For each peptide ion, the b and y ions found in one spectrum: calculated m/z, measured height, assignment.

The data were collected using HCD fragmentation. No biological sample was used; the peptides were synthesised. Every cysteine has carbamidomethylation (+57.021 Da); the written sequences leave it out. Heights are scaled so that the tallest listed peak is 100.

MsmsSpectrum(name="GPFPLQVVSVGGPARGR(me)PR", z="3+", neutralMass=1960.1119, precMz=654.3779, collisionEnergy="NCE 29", mass_to_charge=[155.081, 302.150, 399.203, 469.276, 512.287, 518.810, 562.326, 611.860, 661.394, 725.423, 739.414, 781.966, 830.492, 904.026], abundance=[29, 12, 3, 3, 2, 3, 10, 22, 26, 34, 2, 15, 100, 20], ann=["b2", "b3", "b4", "y9²⁺", "b5", "y10²⁺", "y11²⁺", "y12²⁺", "y13²⁺", "y14²⁺", "b7", "y15²⁺", "y16²⁺", "y17²⁺"])

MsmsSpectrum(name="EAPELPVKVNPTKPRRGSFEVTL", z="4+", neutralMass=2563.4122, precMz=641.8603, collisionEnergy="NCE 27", mass_to_charge=[132.102, 201.087, 233.150, 567.653, 587.827, 610.351, 638.351, 643.374, 675.725, 713.420, 744.420, 745.074, 756.434, 788.785, 801.442, 812.464, 850.976, 915.023, 964.557, 1013.084], abundance=[8, 7, 5, 2, 12, 7, 1, 3, 100, 36, 16, 4, 19, 57, 11, 2, 9, 10, 3, 11], ann=["y1", "b2", "y2", "y15³⁺", "b11²⁺", "y16³⁺", "b12²⁺", "y17³⁺", "y18³⁺", "y19³⁺", "y13²⁺", "b20³⁺", "y20³⁺", "y21³⁺", "y14²⁺", "y22³⁺", "y15²⁺", "y16²⁺", "y17²⁺", "y18²⁺"])

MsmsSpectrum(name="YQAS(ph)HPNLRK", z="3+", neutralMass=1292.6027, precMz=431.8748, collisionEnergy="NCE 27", mass_to_charge=[147.113, 292.129, 303.214, 314.200, 334.115, 363.166, 382.730, 416.298, 466.229, 501.748, 530.341, 565.777, 627.394, 667.224], abundance=[2, 45, 3, 82, 2, 3, 22, 6, 7, 10, 15, 8, 100, 2], ann=["y1", "b2", "y2", "y5²⁺", "b5²⁺", "b3", "y6²⁺", "y3", "y7²⁺", "y8²⁺", "y4", "y9²⁺", "y5", "b5"])

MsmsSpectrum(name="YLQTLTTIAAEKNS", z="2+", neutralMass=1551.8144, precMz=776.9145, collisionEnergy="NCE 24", mass_to_charge=[277.155, 405.213, 506.261, 619.345, 638.841, 695.383, 833.436, 934.484, 1047.568, 1148.616, 1276.674, 1389.758], abundance=[45, 47, 29, 31, 25, 6, 48, 100, 26, 41, 21, 2], ann=["b2", "b3", "b4", "b5", "y12²⁺", "y13²⁺", "y8", "y9", "y10", "y11", "y12", "y13"])

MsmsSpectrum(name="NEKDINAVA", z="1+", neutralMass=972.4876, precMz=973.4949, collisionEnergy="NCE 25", mass_to_charge=[244.093, 372.188, 487.215, 487.287, 600.299, 714.342, 730.409, 785.379, 859.452, 884.447], abundance=[4, 5, 26, 2, 42, 19, 14, 48, 2, 100], ann=["b2", "b3", "b4", "y5", "b5", "b6", "y7", "b7", "y8", "b8"])

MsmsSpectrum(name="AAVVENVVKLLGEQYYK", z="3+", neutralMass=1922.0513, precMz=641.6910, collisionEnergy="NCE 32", mass_to_charge=[143.081, 147.113, 242.150, 310.176, 341.218, 470.261, 473.239, 601.298, 670.385, 727.406, 730.341, 787.362, 791.927, 841.462, 900.446, 926.514, 1013.530, 1023.620, 1453.805], abundance=[24, 13, 36, 17, 9, 12, 13, 9, 3, 7, 11, 100, 8, 11, 61, 4, 49, 3, 3], ann=["b2", "y1", "b3", "y2", "b4", "b5", "y3", "y4", "y11²⁺", "y12²⁺", "y5", "y6", "y13²⁺", "y14²⁺", "y7", "y16²⁺", "y8", "b10", "y12"])